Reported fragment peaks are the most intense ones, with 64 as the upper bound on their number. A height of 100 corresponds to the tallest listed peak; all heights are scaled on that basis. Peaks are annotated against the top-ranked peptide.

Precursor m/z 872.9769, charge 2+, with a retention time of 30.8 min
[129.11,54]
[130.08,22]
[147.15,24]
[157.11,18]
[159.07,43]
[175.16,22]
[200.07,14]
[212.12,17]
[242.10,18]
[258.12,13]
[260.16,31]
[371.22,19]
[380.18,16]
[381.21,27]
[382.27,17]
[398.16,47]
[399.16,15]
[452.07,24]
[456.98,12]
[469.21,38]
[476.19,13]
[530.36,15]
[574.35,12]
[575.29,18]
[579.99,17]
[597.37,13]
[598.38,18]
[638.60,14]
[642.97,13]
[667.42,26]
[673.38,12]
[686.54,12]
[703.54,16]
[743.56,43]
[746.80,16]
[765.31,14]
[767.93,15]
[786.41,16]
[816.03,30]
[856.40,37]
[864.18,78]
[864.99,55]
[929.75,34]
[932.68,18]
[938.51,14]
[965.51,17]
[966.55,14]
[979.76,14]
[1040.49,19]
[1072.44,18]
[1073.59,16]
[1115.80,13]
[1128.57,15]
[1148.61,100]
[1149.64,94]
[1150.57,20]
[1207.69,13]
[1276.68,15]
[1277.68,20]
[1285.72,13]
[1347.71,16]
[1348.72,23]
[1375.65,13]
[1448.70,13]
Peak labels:
y(1) +K: 147.15
y(2) +L: 260.16
y(5) +QAD: 574.35
y(6) +V: 673.38
y(8) +HQ: 938.51
y(10) +PL: 1148.61
y(11) +K: 1276.68
y(12) +A: 1347.71
y(14)++ +PW: 816.03
b(2) +NP: 212.12
b(3) +W: 398.16
b(4) +A: 469.21
b(5) +K: 597.37
b(9): 1072.44
b(13)++: 743.56
y(1)-H2O: 129.11
y(2)-H2O: 242.10
b(3)-H2O: 380.18
b(3)-NH3: 381.21
b(4)-NH3: 452.07
parent-H2O++: 864.18
imm(W): 159.07
b(3) iso1: 399.16
Rank 1: NPWAKPLHQVQADLK
Assignment confidence: 0.99
Also possible: n/a
Formula: C80H125N23O21; Calculated mass: 1743.9420 Da; Precursor mass error: -1.6 ppm; Matched intensity: 46%; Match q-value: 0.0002

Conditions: Protease: trypsin. Mass spectrometer: Orbitrap Fusion. Fragmentation method: HCD. Expect fragment mass errors of up to 0.5 m/z.